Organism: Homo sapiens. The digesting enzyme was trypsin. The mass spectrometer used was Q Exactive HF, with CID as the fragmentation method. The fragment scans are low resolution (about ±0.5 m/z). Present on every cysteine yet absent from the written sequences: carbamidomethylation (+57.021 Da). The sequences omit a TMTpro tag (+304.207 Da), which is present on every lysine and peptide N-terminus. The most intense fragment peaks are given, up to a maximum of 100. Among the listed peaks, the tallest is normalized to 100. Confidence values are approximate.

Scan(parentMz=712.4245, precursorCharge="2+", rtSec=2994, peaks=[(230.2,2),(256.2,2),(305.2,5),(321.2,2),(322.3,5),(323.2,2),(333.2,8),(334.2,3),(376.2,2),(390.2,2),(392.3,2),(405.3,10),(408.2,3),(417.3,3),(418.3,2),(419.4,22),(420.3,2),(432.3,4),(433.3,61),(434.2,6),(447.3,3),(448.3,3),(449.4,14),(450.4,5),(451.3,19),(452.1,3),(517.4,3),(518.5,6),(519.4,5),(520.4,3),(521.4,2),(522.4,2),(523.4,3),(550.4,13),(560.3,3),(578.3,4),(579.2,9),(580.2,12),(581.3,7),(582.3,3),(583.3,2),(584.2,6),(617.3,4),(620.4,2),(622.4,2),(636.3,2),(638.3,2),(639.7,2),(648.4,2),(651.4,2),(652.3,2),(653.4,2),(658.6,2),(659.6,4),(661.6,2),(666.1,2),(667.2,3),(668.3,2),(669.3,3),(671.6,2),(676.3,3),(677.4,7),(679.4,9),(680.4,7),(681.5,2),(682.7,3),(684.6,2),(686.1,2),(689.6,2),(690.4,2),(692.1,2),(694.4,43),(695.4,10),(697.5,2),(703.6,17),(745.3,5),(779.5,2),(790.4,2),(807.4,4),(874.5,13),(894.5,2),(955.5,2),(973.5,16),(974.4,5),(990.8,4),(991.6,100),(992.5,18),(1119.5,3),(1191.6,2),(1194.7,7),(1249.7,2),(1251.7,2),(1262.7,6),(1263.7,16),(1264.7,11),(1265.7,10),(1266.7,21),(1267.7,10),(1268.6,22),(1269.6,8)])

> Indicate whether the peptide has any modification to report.
No reportable modification.

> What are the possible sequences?
QPSQEVK (confidence 99%)

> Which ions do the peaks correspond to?
y(6) 991.6 | b(1) 433.3 | y(1) 451.3 | y(6)+i 992.5 | p-18(2+) 703.6 | b(6) 973.5 | y(2) 550.4 | b(5) 874.5 | a(1) 405.3 | y(3) 679.4 | b(6)+i 974.4 | b(4) 745.3 | y(4) 807.4 | b(3) 617.3 | y(1)+i 452.1 | y(5) 894.5 | b(6)-18 955.5

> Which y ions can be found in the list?
y1, y2, y3, y4, y5 and y6.

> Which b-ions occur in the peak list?
b1, b3, b4, b5 and b6.

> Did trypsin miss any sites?
The peptide contains none.